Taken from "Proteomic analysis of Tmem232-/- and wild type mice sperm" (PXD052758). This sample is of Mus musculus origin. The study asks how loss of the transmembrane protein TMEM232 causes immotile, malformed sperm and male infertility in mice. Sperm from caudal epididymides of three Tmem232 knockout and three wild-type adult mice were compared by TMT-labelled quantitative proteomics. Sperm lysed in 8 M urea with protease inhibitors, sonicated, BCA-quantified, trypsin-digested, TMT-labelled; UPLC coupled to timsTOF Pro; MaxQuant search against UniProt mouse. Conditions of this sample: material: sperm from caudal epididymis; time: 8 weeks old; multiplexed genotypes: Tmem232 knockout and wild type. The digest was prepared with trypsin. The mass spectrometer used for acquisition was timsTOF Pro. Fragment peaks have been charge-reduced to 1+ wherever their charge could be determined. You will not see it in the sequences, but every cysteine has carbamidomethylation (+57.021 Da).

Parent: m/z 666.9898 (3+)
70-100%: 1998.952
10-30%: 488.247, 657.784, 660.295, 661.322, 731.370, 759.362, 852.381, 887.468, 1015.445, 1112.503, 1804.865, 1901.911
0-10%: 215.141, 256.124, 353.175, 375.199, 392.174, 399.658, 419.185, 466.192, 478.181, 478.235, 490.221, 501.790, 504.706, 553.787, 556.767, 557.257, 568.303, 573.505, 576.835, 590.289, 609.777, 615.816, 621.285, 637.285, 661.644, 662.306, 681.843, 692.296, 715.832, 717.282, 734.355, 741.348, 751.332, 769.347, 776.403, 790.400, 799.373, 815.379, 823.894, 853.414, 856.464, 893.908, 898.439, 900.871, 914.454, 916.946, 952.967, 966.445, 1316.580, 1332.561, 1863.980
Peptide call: PPSAYGSVKPYTNFDAER 99%
Modified residues: none | Precursor mass error: -0.4 ppm | Intensity explained: 62% | Bond coverage: 12 of 17 | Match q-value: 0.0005 | Taxon: Mus musculus | Specificity: one end was not made by the enzyme | Order not fixed by the main ion series: S3-A4, Y5-S7, A16-R18
Interpreted peaks:
ion	m/z
y_3	375.199
y_4	490.221
b_12-H2O(2+)	615.816
y_5	637.285
b_7	660.295
precursor-NH3(3+)	661.322
b_13(2+)	681.843
a_8	731.370
b_8-H2O	741.348
y_6	751.332
b_8	759.362
y_14-NH3(2+)	815.379
y_14(2+)	823.894
y_7	852.381
b_9	887.468
y_16-H2O(2+)	893.908
y_8	1015.445
y_9	1112.503
y_16	1804.865
y_17	1901.911
precursor	1998.952